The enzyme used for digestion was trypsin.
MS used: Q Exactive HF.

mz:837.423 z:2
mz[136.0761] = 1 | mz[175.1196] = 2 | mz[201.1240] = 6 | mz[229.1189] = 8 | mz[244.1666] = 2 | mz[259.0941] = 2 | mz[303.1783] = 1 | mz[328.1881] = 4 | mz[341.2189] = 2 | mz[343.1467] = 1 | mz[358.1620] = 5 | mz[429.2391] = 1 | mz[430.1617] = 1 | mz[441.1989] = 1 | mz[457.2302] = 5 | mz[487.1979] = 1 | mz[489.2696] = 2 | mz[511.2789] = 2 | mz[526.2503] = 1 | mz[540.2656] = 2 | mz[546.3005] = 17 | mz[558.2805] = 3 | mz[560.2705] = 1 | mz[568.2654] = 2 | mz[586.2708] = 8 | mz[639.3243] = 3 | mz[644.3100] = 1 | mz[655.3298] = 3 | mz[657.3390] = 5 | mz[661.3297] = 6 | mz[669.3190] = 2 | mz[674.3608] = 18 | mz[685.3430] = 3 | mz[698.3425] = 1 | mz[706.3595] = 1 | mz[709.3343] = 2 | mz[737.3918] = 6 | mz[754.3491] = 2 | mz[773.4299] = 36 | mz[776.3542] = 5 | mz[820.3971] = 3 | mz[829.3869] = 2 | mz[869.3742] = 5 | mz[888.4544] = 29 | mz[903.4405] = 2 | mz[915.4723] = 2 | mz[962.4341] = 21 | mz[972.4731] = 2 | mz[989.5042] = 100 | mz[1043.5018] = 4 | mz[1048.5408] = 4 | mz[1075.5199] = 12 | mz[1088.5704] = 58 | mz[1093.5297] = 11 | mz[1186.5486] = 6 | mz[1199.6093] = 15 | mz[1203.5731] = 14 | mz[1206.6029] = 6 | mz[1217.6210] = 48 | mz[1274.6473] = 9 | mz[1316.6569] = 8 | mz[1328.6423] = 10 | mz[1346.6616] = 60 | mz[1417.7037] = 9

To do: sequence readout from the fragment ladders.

Converting the precursor at m/z 837.423 (2+) to neutral mass gives 1672.831 Da.

Series: y; read from: C-terminus; start: water plus a proton (19.018):
y1 175.1196: +156.1018 = R
y2 303.1783: +128.0587 = Q
y? 546.3005: +243.1222 = a mass that would fit D + K, or R + S
y? 674.3608: +128.0603 = Q
y? 773.4299: +99.0691 = V
y? 888.4544: +115.0245 = D
y? 989.5042: +101.0498 = T
y? 1088.5704: +99.0662 = V
y? 1217.6210: +129.0506 = E
y? 1346.6616: +129.0406 = E
From: last y ion; to: whole peptide (MH+); difference: 327.18 = residues not identified by this step

From the N-terminus, the b series, with one proton (1.007) as its origin:
b2 229.1189: +228.1116 = a mass that would fit D + L/I, or E + V, or M + P
b3 328.1881: +99.0692 = V
b4 457.2302: +129.0421 = E
b5 586.2708: +129.0406 = E
b6 685.3430: +99.0722 = V

Result: [228.1116 Da]VEEVTDVQ[243.1222 Da]QR, incomplete where a mass is shown.

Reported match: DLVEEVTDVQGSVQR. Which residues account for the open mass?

228.1116 Da is DL, whose residues add up to 228.111.
243.1222 Da is GSV, whose residues add up to 243.122.
Whole peptide: calculated 1672.827 Da, measured 1672.831.

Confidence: 99%
Labelled peaks: 175.12 is y1, 201.12 is a2, 229.12 is b2, 259.09 is EE internal, 303.18 is y2, 328.19 is b3, 358.16 is VEE internal, 429.24 is a4, 457.23 is b4, 546.30 is y5, 558.28 is a5, 568.27 is b5-H2O, 586.27 is b5, 657.34 is y6-NH3, 674.36 is y6, 685.34 is b6, 773.43 is y7, 888.45 is y8, 972.47 is y9-NH3, 989.50 is y9, 1088.57 is y10, 1199.61 is y11-H2O, 1217.62 is y11, 1328.64 is y12-H2O, 1346.66 is y12